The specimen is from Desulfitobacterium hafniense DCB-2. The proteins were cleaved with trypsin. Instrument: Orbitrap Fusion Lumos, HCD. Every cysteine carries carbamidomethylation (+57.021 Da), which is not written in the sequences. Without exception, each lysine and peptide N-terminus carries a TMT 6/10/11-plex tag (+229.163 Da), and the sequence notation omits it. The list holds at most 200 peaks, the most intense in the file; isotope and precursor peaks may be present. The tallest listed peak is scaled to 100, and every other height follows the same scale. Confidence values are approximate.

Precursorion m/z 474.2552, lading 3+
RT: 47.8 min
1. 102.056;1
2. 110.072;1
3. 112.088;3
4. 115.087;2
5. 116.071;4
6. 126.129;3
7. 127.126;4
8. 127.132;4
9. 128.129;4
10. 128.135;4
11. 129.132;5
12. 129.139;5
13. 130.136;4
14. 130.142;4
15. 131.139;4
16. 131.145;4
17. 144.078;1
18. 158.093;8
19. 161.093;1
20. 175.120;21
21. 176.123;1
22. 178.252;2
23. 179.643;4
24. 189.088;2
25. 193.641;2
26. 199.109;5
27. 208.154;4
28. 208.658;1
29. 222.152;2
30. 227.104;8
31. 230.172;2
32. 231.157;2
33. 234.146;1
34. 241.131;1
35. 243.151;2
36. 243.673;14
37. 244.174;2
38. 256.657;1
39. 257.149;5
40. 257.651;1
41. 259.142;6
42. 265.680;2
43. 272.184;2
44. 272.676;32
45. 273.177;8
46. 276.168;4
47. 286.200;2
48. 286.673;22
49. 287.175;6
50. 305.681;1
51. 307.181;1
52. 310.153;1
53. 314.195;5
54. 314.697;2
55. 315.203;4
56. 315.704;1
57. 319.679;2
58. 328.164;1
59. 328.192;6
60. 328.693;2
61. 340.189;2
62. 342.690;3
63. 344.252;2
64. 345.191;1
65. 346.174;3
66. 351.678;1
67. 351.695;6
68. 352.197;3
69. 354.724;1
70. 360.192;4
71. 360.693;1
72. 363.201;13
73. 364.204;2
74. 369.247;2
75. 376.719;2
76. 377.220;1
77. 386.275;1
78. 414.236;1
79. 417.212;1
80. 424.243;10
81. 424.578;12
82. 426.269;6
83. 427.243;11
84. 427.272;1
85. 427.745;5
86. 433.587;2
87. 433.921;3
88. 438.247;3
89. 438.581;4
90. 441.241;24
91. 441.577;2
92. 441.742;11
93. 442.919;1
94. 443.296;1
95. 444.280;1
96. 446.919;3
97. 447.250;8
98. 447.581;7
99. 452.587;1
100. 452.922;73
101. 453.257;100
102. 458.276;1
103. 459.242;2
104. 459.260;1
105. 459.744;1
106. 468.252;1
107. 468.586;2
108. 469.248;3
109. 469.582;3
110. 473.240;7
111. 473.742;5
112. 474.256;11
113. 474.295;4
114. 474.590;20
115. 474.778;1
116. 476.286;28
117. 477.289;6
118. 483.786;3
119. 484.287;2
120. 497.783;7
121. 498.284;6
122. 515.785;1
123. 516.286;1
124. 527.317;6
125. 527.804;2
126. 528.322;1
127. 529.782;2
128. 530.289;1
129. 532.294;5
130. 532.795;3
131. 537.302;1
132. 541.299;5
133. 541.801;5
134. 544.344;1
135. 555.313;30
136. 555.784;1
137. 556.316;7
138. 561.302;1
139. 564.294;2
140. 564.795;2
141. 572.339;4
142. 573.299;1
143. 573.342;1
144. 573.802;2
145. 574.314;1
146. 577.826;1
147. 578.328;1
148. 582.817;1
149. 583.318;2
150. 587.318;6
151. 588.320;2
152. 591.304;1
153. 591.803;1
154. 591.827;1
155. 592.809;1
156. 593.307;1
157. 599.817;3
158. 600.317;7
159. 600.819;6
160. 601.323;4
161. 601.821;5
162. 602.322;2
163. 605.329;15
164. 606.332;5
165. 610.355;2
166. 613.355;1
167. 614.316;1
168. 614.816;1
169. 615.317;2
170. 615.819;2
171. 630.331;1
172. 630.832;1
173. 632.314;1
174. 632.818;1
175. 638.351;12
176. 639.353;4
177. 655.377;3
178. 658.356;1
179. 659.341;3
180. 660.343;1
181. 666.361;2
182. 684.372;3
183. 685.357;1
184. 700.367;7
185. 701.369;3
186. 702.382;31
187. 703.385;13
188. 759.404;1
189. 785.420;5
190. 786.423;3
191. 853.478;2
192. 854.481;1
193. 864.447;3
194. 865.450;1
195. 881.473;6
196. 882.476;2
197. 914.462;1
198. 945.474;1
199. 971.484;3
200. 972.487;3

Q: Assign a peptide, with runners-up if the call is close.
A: RGEM(+15.99)PELSTR (firm)

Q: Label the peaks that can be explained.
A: [(102.056, "immonium E"), (112.088, "immonium R-17"), (126.129, "tag reporter"), (127.126, "tag reporter"), (127.132, "tag reporter"), (128.129, "tag reporter"), (128.135, "tag reporter"), (129.132, "tag reporter"), (129.139, "tag reporter"), (130.136, "tag reporter"), (130.142, "tag reporter"), (131.139, "tag reporter"), (131.145, "tag reporter"), (158.093, "y1-17"), (175.120, "y1"), (176.123, "y1 M+1"), (193.641, "b1^2+"), (222.152, "b2^2+"), (230.172, "tag ion"), (259.142, "y2-17"), (276.168, "y2"), (286.673, "b3^2+"), (287.175, "b3^2+ M+1"), (340.189, "PEL internal"), (342.690, "y6-18^2+"), (345.191, "y3-18"), (346.174, "y3-17"), (351.678, "b4-17^2+"), (351.695, "y6^2+"), (352.197, "y6^2+ M+1"), (360.192, "b4^2+"), (360.693, "b4^2+ M+1"), (363.201, "y3"), (364.204, "y3 M+1"), (386.275, "b1"), (426.269, "b2-17"), (427.272, "b2-17 M+1"), (443.296, "b2"), (452.922, "precursor-64^3+"), (453.257, "precursor-64^3+ M+1"), (458.276, "y4-18"), (459.260, "y4-17"), (468.252, "precursor-18^3+"), (468.586, "precursor-18^3+ M+1"), (474.256, "precursor^3+"), (476.286, "y4"), (477.289, "y4 M+1"), (529.782, "b7^2+"), (530.289, "b7^2+ M+1"), (544.344, "a3"), (555.313, "b3-17"), (556.316, "b3-17 M+1"), (564.294, "b8-18^2+"), (564.795, "b8-18^2+ M+1"), (572.339, "b3"), (573.299, "b8^2+"), (573.342, "b3 M+1"), (573.802, "b8^2+ M+1"), (587.318, "y5-18"), (588.320, "y5-18 M+1"), (605.329, "y5"), (606.332, "y5 M+1"), (614.816, "b9-18^2+"), (655.377, "b4-64"), (684.372, "y6-18"), (685.357, "y6-17"), (702.382, "y6"), (703.385, "y6 M+1"), (785.420, "y7-64"), (786.423, "y7-64 M+1"), (881.473, "b6-64"), (882.476, "b6-64 M+1"), (914.462, "y8-64"), (945.474, "b6"), (971.484, "y9-64"), (972.487, "y9-64 M+1")]

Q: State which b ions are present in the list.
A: b1, b2, b3, b4, b6, b7 and b8.

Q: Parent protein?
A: Meso-diaminopimelate D-dehydrogenase (Dhaf_0187, B8FZH2), residues 186 to 195.

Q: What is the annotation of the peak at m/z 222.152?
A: You are looking at b2^2+ at m/z 222.152, which corresponds to the first 2 residues (RG), charge 2+.

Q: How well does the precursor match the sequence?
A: By calculation the m/z is 474.2520, which means an error of +6.7 ppm.